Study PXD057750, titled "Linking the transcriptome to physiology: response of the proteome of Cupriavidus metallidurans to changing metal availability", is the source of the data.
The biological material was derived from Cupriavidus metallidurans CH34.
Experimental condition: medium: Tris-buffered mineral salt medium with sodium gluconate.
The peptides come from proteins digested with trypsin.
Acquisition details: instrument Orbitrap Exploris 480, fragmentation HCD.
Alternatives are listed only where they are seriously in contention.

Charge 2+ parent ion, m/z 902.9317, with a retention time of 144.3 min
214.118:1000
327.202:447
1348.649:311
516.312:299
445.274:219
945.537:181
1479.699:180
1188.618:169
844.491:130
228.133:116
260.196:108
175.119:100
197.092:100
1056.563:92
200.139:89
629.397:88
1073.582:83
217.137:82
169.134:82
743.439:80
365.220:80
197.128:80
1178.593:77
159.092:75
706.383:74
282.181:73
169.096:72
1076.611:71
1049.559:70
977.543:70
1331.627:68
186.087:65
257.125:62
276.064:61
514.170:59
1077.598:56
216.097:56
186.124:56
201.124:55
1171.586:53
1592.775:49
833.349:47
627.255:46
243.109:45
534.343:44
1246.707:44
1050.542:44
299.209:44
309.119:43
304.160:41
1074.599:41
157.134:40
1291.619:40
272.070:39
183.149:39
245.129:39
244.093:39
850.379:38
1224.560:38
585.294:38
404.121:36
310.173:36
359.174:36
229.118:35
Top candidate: [-17.0265]-QC[+57.0215]QNLETELGDFVLR - 90%
Mods: cyclisation to pyroglutamate on the N-terminus and carbamidomethylation on C2
Calculated monoisotopic mass: 1803.8461 Da
Mass error: +1.5 ppm
Bonds covered: 7 of 14
From protein: Glutamyl-Q tRNA(Asp) synthetase (gluQ, Q1LK68)
Position in protein: 161-175
Species: Cupriavidus metallidurans
Marked peaks:
- y1 +R, 175.119
- y4 +FVL, 534.343
- y6 +GD, 706.383
- y9 +TEL, 1049.559
- y10 +E, 1178.593
- b2 +[-17.0265]-QC[+57.0215], 272.070
- b4 +QN, 514.170
- b5 +L, 627.255